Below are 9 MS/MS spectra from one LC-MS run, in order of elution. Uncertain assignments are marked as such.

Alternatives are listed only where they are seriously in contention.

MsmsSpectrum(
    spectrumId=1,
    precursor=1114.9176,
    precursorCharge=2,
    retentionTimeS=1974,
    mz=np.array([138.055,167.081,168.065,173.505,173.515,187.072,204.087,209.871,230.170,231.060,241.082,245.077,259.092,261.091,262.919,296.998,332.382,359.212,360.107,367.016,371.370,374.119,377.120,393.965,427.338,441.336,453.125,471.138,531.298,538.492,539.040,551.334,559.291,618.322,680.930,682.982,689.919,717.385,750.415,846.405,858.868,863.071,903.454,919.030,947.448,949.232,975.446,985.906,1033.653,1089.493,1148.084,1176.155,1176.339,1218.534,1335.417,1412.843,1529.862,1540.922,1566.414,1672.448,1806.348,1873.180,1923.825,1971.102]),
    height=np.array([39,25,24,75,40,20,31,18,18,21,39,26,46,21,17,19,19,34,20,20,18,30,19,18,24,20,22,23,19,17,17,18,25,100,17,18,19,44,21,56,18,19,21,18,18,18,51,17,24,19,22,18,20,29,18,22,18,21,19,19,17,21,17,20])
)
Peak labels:
* 359.21 = b1 +(+229.16)-E
* 559.29 = b3 +AE
* 846.41 = b6 +GTE
* 975.45 = b7 +E
* 1089.49 = b9 +GG
* 1218.53 = b10 +E
* 531.30 = a3
* 947.45 = a7
* 230.17 = whole tag
What it could be:
1. (+229.16)-EAEGTEEGGEEEDDEEMD: 0.55
2. other: 0.45

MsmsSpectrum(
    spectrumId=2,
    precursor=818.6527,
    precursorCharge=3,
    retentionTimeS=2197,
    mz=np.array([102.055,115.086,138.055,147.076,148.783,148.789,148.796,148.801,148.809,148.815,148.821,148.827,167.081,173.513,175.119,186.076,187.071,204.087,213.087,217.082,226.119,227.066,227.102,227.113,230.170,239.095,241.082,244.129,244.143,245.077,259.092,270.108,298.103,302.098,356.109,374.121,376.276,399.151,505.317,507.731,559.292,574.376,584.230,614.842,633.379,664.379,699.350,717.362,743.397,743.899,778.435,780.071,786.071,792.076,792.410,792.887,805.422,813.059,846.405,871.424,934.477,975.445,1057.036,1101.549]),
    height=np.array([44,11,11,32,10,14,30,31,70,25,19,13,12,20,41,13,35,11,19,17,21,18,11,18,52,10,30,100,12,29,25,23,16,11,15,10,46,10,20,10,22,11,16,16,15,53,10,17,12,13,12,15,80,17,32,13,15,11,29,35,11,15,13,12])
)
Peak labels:
* 147.08 = y1 +Q
* 244.13 = y2 +P
* 559.29 = b3 +(+229.16)-EAE
* 717.36 = b5 +GT
* 846.41 = b6 +E
* 975.45 = b7 +E
* 226.12 = y2-H2O
* 227.10 = y2-NH3
* 699.35 = b5-H2O
* 102.06 = E immonium
* 230.17 = whole tag
What it could be:
1. (+229.16)-EAEGTEEGGEEEDDEEMDPQ: 0.90
Mods: a TMT 6/10/11-plex tag on the N-terminus | Chemical formula: C93[13C]4H145N22[15N]O49S | Matched intensity: 24% | Order not shown by the fragments: E1-E3, G4-T5, G8-D18

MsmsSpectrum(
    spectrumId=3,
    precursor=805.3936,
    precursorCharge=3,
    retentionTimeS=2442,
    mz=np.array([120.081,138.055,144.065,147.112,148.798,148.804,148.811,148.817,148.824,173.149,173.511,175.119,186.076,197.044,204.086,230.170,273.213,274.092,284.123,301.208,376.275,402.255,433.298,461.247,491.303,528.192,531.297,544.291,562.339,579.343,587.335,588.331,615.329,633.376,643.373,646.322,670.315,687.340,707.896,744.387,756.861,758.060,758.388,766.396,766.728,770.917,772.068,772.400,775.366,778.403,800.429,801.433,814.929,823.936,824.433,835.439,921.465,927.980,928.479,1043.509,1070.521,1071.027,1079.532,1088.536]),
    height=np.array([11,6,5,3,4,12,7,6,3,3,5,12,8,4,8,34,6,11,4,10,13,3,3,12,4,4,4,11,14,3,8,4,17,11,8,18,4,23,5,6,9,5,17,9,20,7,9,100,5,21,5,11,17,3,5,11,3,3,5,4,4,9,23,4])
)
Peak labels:
* 175.12 = y1 +R
* 461.25 = y4 +ATN
* 687.34 = y6 +PE
* 800.43 = y7 +I
* 579.34 = y8++ +K(+229.16)
* 643.37 = y9++ +Q
* 707.90 = y10++ +E
* 301.21 = b1 +(+229.16)-A
* 402.26 = b2 +T
* 531.30 = b3 +E
* 646.32 = b4 +D
* 775.37 = b5 +E
* 670.32 = y6-NH3
* 770.92 = y12-H3PO4++
* 835.44 = y13-H3PO4++
* 758.39 = b10-H3PO4++
* 814.93 = b11-H3PO4++
* 927.98 = b13-H3PO4++
* 273.21 = a1
* 772.40 = precursor-H3PO4+++
* 230.17 = whole tag
* 801.43 = y7 isotope
* 928.48 = b13-H3PO4++ isotope
What it could be:
1. (+229.16)-ATEDEGS(+79.97)EQK(+229.16)IPEATNR as its M+1 isotope: 0.99
Mods: a TMT 6/10/11-plex tag on the N-terminus, phosphorylation on S7 and a TMT 6/10/11-plex tag on K10 | Chemical formula: C91[13C]8H164N25[15N]2O40P | Matched intensity: 50% | Order not shown by the fragments: G6-S7, P12-E13, A14-N16

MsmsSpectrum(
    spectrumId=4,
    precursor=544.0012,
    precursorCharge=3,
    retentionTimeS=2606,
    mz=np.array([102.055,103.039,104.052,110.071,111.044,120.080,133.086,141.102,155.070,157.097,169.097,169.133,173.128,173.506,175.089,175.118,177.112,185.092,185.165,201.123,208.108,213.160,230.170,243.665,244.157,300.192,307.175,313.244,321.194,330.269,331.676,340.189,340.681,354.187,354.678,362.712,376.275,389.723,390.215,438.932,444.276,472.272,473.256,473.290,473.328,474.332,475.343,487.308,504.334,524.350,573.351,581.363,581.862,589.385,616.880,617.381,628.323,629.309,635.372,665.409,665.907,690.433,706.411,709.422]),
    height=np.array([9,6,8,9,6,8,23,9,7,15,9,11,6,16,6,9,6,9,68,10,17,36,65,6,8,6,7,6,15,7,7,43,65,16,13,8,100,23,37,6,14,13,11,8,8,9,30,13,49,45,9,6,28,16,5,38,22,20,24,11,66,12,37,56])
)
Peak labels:
* 376.28 = y1 +K(+229.16)
* 475.34 = y2 +V
* 589.39 = y3 +N
* 690.43 = y4 +T
* 524.35 = y5++ +K(+229.16)
* 581.86 = y6++ +D
* 617.38 = y7++ +A
* 665.91 = y8++ +P
* 444.28 = y8+++
* 709.42 = y9++ +S
* 213.16 = b2 +VL
* 300.19 = b3 +S
* 573.35 = y6-NH3++
* 185.17 = a2
* 230.17 = whole tag
What it could be:
1. VLSPADK(+229.16)TNVK(+229.16): 0.99
Mods: a TMT 6/10/11-plex tag on K7 and a TMT 6/10/11-plex tag on K11 | Chemical formula: C67[13C]8H130N16[15N]2O21 | Matched intensity: 45% | Order not shown by the fragments: V1-L2

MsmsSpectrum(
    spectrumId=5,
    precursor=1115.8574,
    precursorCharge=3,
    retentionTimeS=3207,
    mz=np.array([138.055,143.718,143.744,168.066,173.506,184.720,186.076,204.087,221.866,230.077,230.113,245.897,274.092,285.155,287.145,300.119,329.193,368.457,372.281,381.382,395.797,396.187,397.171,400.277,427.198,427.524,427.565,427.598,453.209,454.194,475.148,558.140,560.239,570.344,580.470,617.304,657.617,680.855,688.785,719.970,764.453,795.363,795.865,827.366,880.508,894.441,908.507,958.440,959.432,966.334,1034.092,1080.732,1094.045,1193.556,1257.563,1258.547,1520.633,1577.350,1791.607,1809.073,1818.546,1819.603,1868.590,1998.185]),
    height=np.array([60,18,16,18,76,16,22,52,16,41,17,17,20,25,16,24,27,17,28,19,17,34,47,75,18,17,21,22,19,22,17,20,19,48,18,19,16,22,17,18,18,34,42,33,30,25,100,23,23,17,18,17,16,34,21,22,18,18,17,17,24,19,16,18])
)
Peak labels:
* 329.19 = y3 +GPR
* 287.15 = y5++ +PM(+15.99)
* 958.44 = y10
* 1257.56 = y13 +P(+15.99)GE
* 827.37 = y17++
* 400.28 = b2 +(+229.16)-GL
* 570.34 = b4 +P(+15.99)G
* 908.51 = b8
* 894.44 = y10-CH4SO
* 1193.56 = y13-CH4SO
* 795.36 = y17-CH4SO++
* 372.28 = a2
* 880.51 = a8
* 300.12 = internal P(+15.99)GE
* 396.19 = internal P(+15.99)GPQ
* 397.17 = internal PP(+15.99)GE
* 453.21 = internal P(+15.99)GPQG
* 795.87 = y17-CH4SO++ isotope
What it could be:
1. (+229.16)-GLP(+15.99)GP(+15.99)PGAP(+15.99)GPQGFQGPP(+15.99)GEP(+15.99)GEP(+15.99)GASGPM(+15.99)GPR: 0.20
2. (+229.16)-GLP(+15.99)GPP(+15.99)GAP(+15.99)GPQGFQGP(+15.99)PGEP(+15.99)GEP(+15.99)GASGPM(+15.99)GPR: 0.20
3. other: 0.60
The peaks do not settle the modification site.

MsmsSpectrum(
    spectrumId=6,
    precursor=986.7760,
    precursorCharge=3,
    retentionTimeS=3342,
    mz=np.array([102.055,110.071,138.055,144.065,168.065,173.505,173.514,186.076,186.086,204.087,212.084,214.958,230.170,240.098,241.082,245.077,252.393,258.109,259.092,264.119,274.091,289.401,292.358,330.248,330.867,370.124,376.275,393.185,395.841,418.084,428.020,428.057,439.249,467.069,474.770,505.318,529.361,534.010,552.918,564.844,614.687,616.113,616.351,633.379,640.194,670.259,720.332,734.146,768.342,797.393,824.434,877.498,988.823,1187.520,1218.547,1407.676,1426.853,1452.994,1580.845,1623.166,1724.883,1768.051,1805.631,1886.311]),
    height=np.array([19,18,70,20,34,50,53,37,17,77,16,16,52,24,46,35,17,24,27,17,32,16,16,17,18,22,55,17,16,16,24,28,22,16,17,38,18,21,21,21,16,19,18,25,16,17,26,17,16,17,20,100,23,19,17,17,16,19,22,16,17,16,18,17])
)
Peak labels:
* 376.28 = y1 +K(+229.16)
* 505.32 = y2 +E
* 633.38 = y3 +Q
* 877.50 = y5 +PF
* 439.25 = y5++
* 474.77 = y6++ +A
* 616.35 = y3-NH3
* 1187.52 = b9-CH4SO
* 102.06 = E immonium
* 230.17 = whole tag
What it could be:
1. (+229.16)-M(+15.99)EDVGSEEEQEEEDEAPFQEK(+229.16): 0.80
2. other: 0.20

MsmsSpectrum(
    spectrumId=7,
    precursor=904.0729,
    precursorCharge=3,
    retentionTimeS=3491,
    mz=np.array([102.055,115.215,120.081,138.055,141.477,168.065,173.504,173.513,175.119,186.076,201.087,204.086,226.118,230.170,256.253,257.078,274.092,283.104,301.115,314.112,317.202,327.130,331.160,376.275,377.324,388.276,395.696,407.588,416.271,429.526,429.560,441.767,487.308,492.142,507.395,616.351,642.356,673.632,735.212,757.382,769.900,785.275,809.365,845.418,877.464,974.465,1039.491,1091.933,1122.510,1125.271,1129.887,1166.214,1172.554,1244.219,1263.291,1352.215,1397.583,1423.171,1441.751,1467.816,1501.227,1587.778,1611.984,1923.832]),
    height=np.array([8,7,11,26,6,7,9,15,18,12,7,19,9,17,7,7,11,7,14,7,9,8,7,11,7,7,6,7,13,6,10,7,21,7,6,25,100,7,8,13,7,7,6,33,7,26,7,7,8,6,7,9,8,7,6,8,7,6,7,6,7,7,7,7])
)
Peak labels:
* 175.12 = y1 +R
* 642.36 = y5
* 757.38 = y6 +D
* 317.20 = b1 +(+229.16)-S
* 416.27 = b2 +V
* 487.31 = b3 +A
* 616.35 = b4 +E
* 845.42 = b6 +ND
* 974.47 = b7 +E
* 388.28 = a2
* 301.12 = internal N(+0.98)GQ
* 102.06 = E immonium
* 120.08 = F immonium
* 230.17 = whole tag
What it could be:
1. (+229.16)-SVAENDEN(+0.98)GQAENFSMDPQLER: 0.65
2. (+229.16)-SVAENDENGQAEN(+0.98)FSMDPQLER: 0.20
3. (+229.16)-SVAENDENGQ(+0.98)AENFSMDPQLER: 0.05

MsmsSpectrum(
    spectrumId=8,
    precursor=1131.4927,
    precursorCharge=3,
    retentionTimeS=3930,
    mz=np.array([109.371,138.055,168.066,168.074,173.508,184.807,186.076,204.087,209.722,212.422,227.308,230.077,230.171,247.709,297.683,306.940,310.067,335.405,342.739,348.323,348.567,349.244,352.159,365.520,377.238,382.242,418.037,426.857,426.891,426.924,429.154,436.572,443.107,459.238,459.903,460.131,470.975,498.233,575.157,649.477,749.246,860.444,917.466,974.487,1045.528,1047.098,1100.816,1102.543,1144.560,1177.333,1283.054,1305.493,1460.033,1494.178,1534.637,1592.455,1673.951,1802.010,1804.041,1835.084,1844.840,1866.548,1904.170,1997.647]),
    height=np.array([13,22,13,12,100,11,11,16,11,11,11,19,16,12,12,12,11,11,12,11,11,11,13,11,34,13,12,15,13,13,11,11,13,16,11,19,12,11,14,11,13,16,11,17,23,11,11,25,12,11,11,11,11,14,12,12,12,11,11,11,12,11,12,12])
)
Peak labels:
* 377.24 = b1 +(+229.16)-F
* 860.44 = b6
* 917.47 = b7 +G
* 974.49 = b8 +G
* 1045.53 = b9 +A
* 1102.54 = b10 +G
* 349.24 = a1
* 230.17 = whole tag
What it could be:
1. (+229.16)-FPSGNQGGAGPSQGSGGGTGGSVYTEDNDDDLY: 0.60
2. other: 0.40

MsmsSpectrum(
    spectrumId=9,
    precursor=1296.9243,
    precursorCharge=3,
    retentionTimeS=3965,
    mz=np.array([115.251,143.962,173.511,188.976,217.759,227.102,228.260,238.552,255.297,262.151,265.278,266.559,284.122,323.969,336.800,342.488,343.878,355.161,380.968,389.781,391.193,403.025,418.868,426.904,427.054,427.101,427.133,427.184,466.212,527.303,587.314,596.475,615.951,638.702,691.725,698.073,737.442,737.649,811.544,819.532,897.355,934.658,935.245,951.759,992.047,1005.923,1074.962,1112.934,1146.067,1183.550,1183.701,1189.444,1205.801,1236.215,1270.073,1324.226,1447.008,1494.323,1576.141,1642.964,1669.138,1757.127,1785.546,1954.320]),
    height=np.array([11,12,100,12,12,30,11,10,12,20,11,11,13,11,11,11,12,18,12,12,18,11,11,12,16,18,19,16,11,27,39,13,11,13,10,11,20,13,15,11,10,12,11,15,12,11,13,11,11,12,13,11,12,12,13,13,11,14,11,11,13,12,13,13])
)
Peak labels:
* 262.15 = y2 +SR
* 391.19 = y3 +E
* 587.31 = y5 +PV
* 527.30 = b3 +(+229.16)-APE
* 737.44 = b5 +PL
What it could be:
1. (+229.16)-APEPLGPADQS(+79.97)ELGPEQLEAEVGESSDEEPVESR as its M+2 isotope: 0.25
2. (+229.16)-APEPLGPADQSELGPEQLEAEVGESS(+79.97)DEEPVESR as its M+2 isotope: 0.20
3. (+229.16)-APEPLGPADQSELGPEQLEAEVGES(+79.97)SDEEPVESR as its M+2 isotope: 0.15
4. other: 0.40
The peaks do not settle the modification site.

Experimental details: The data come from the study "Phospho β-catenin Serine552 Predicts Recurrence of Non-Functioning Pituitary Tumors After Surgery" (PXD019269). In terms of species, the sample is from Homo sapiens. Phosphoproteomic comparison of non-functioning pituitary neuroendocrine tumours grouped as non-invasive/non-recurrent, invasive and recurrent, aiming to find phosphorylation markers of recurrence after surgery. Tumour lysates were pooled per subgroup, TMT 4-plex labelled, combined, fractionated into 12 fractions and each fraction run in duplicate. SDS lysis of frozen tumour tissue, pooling per subgroup, trypsin digestion, TMT 4-plex labelling, basic pH RP fractionation into 12 fractions, TiO2 phosphopeptide enrichment; nanoLC-MS/MS on Orbitrap Fusion/Velos, HCD, data-dependent. For digestion, trypsin was used. Fragment ions were generated by HCD.